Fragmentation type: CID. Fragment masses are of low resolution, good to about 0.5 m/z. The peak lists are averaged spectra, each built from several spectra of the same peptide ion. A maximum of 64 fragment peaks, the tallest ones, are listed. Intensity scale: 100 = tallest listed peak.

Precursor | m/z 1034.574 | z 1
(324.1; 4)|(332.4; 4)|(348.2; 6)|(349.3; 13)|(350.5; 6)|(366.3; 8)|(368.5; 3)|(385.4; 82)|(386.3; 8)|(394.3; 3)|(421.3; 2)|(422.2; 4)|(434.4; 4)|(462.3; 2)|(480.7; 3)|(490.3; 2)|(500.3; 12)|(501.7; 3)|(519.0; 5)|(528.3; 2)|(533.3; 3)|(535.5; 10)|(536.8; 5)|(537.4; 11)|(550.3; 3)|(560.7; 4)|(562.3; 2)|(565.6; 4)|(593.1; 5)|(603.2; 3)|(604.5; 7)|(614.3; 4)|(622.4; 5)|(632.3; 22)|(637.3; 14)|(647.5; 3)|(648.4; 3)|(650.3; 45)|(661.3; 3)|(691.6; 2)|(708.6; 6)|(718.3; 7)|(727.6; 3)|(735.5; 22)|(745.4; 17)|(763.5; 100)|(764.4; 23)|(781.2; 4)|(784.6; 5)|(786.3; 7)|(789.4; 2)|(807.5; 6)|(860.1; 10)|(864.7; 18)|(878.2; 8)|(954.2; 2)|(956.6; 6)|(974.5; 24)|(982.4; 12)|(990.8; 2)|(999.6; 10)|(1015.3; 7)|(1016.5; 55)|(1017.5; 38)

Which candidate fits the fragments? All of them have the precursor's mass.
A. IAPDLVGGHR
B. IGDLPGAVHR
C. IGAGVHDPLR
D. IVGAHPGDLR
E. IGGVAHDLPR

Final answer: E, IGGVAHDLPR.

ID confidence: 0.99
Matched peaks: 385.4: y_3; 500.3: y_4; 637.3: y_5; 864.7: y_8; 535.5: b_6; 650.3: b_7; 763.5: b_8; 632.3: b_7-H2O; 745.4: b_8-H2O; 735.5: a_8; 1016.5: precursor-H2O; 386.3: y_3 isotope; 764.4: b_8 isotope